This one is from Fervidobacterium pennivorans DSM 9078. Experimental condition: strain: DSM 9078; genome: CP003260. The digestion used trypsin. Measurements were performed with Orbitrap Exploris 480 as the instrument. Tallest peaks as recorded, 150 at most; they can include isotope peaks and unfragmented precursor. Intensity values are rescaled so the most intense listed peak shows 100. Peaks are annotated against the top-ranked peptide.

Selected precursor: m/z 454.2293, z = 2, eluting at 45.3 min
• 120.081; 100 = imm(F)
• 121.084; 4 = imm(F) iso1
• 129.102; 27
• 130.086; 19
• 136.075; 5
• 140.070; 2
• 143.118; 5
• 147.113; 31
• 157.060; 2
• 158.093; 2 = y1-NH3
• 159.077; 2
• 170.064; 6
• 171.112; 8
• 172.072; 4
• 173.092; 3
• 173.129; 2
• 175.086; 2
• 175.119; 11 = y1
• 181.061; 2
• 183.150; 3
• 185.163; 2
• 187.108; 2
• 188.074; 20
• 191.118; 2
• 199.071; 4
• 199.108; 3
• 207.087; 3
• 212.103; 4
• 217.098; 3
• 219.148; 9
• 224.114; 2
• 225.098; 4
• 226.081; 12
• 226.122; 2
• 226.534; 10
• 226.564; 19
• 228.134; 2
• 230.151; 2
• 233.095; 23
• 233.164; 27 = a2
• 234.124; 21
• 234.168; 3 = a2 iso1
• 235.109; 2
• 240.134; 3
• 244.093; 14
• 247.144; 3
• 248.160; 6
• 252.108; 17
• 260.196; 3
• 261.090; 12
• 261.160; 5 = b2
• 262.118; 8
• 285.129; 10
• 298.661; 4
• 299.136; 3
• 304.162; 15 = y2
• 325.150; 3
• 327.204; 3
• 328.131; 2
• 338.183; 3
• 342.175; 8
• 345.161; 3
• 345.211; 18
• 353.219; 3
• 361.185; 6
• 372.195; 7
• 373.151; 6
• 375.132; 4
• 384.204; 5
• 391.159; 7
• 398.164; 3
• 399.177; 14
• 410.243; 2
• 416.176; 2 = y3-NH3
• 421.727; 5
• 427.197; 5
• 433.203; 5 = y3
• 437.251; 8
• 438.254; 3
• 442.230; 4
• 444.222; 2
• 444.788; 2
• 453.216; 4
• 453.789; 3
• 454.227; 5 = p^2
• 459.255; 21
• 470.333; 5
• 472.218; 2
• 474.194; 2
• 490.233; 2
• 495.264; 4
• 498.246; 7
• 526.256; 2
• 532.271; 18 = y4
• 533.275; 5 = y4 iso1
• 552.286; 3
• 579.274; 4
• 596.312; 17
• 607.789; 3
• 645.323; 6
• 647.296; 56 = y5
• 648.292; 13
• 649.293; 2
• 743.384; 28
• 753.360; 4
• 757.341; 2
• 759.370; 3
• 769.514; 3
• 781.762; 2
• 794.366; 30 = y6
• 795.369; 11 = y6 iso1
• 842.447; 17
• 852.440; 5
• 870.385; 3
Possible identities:
* LFDVEER, confident, 99%
Mods: none
Calculated monoisotopic mass: 906.4447 Da
Matched intensity: 32%
Cleavages seen: 6 of 6
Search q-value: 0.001
Protein match: CRISPR-associated protein, Csx2 family (Ferpe_1541, H9UDL5)
Residues: 327-333
Precursor neutral mass: 906.444 Da
Probable co-eluting peptide: MENFVFHNPTK/3 at m/z 455.22, with 147.11 y1, 248.16 y2, 261.09 b2, 345.21 y3, 375.13 b3, 459.26 y4, 596.31 y5, 743.38 y6, 842.45 y7